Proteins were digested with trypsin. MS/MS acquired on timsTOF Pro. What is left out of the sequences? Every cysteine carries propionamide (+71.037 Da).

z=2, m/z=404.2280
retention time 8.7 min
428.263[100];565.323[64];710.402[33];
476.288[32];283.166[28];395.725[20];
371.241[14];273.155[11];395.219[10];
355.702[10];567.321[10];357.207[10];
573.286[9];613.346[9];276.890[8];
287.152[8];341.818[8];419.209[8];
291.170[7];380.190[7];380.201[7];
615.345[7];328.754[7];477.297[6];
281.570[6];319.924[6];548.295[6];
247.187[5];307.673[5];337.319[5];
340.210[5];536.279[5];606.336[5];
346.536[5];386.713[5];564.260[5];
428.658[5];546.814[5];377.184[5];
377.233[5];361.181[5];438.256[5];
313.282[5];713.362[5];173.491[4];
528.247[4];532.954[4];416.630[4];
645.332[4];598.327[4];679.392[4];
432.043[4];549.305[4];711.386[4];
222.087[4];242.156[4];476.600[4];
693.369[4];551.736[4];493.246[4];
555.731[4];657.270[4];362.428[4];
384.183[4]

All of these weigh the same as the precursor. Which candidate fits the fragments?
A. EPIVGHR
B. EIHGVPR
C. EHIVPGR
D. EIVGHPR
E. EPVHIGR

Candidate B.

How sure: highly likely
Interpreted peaks:
mz,ion
371.241,y3
428.263,y4
565.323,y5
283.166,y5^2
380.190,b3
536.279,b5
548.295,y5-NH3
419.209,b4-H2O
395.219,prec-H2O^2